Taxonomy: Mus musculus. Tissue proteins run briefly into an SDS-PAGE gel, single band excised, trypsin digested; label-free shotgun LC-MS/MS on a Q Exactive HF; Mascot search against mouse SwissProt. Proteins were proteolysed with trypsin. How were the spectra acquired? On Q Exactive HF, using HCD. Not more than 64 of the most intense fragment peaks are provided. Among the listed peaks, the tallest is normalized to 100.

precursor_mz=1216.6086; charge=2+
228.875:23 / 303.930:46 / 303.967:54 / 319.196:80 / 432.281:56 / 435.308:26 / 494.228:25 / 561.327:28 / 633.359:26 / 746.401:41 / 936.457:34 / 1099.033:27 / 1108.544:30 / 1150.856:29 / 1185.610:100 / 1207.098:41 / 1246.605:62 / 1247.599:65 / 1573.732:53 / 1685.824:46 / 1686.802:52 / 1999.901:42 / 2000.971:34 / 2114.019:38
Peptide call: unidentified
Measured neutral mass: 2431.203 Da